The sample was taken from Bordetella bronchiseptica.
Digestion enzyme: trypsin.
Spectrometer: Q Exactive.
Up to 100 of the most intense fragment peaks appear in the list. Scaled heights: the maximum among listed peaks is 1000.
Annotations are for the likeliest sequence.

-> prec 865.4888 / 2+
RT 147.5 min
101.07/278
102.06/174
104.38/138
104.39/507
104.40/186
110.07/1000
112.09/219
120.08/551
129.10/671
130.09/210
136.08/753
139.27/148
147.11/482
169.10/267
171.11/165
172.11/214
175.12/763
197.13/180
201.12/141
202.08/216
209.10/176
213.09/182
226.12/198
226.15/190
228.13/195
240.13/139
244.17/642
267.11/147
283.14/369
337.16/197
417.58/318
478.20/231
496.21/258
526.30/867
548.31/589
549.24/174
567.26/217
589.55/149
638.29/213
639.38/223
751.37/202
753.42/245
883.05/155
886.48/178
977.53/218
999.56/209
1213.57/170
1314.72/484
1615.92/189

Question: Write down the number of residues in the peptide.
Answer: 17 residues.

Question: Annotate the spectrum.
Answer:
mz,ion
147.11,y1
244.17,y2
526.30,y5
639.38,y6
753.42,y7
496.21,b5
567.26,b6
638.29,b7
751.37,b8
977.53,b10
129.10,y1-H2O
130.09,y1-NH3
226.15,y2-H2O
213.09,b2-H2O
478.20,b5-H2O
549.24,b6-H2O
102.06,a1
283.14,internal PGQ
101.07,imm Q
110.07,imm H

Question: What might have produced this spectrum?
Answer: ETAGHAALIINLPGQPK - probable

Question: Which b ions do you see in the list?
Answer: b5, b6, b7, b8 and b10.

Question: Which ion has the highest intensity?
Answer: That peak, m/z 110.07, is imm H: the immonium ion of histidine.

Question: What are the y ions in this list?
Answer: y1, y2, y5, y6 and y7.

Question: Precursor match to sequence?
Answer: Error +6.2 ppm vs. calculated m/z 865.4834.